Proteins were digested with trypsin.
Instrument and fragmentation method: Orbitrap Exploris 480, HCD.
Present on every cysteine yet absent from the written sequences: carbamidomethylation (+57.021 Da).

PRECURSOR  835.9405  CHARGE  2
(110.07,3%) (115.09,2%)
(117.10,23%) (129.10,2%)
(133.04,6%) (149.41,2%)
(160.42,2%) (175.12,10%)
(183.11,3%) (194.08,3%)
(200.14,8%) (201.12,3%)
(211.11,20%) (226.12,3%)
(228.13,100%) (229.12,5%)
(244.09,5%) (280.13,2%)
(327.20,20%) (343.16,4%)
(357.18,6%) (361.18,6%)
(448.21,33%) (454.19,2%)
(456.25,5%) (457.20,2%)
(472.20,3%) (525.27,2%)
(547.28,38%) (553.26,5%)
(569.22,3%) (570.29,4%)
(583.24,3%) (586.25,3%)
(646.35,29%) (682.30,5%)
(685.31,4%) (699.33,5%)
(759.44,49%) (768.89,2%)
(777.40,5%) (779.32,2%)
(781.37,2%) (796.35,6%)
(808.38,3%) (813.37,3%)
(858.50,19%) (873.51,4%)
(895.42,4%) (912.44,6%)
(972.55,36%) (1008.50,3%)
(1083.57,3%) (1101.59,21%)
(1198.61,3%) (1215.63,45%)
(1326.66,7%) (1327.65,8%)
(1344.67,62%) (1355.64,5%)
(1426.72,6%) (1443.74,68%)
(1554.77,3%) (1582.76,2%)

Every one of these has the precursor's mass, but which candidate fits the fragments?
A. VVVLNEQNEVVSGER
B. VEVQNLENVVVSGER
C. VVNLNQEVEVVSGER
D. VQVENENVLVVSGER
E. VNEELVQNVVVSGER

VQVENENVLVVSGER, choice D. Matching the b and y ions to the spectrum gives 5 for A, 10 for B, 5 for C, 19 for D and 7 for E.

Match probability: 0.99
Assignments: y1 (175.12), y3 (361.18), y4 (448.21), y5 (547.28), y6 (646.35), y7 (759.44), y8 (858.50), y9 (972.55), y10 (1101.59), y11 (1215.63), y12 (1344.67), y13 (1443.74), b2 (228.13), b3 (327.20), b4 (456.25), b5 (570.29), b6 (699.33), b7 (813.37), b8 (912.44), y10-18 (1083.57), y11-17 (1198.61), y12-18 (1326.66), y12-17 (1327.65), y13-17 (1426.72), y14-17 (1554.77), y14-18^2 (777.40), b2-17 (211.11), b5-17 (553.26), b6-17 (682.30), b7-17 (796.35), b8-17 (895.42), b9-17 (1008.50), a2 (200.14), int VE-28 (201.12), int VE (229.12), int EN (244.09), int VEN (343.16), int QVE (357.18), int NENV (457.20), int VENE (472.20)